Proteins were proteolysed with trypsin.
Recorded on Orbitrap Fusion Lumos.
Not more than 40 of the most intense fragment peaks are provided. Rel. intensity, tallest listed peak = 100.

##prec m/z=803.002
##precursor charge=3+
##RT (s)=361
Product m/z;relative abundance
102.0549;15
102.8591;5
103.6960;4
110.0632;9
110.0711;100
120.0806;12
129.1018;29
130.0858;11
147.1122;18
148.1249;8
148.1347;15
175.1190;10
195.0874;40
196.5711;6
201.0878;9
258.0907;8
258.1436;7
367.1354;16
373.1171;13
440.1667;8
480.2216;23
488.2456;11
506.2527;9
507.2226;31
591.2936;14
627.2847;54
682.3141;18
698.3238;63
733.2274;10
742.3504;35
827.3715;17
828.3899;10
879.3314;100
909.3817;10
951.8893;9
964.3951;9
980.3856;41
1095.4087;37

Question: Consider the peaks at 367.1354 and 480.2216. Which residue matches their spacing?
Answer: Measured gap 113.0862 versus residue mass 113.0841: a match to leucine or isoleucine (L/I).

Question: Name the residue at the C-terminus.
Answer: Lysine (K)

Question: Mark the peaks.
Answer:
* 147.1122 = y1 +K
* 507.2226 = y4 +C[+57.0215]AE
* 879.3314 = y7 +PC[+57.0215]D
* 440.1667 = y7 2+
* 980.3856 = y8 +T
* 1095.4087 = y9 +D
* 964.3951 = y16 2+
* 195.0874 = b2 +HG
* 367.1354 = b4 +GD
* 480.2216 = b5 +L
* 627.2847 = b6 +F
* 698.3238 = b7 +A
* 827.3715 = b8 +E
* 129.1018 = y1-H2O
* 130.0858 = y1-NH3
* 258.1436 = y2-H2O
* 201.0878 = internal AE
* 258.0907 = internal PC[+57.0215]
* 373.1171 = internal PC[+57.0215]D
* 733.2274 = internal PC[+57.0215]DC[+57.0215]AE
* 102.0549 = imm(E)
* 110.0711 = imm(H)
* 120.0806 = imm(F)

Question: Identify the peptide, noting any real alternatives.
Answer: HGGDLFAENENKDTPC[+57.0215]DC[+57.0215]AEK
ID confidence: 99%
Competing matches: none found

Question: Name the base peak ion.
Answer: m/z 110.0711 is due to imm(H), that is, the immonium ion of histidine.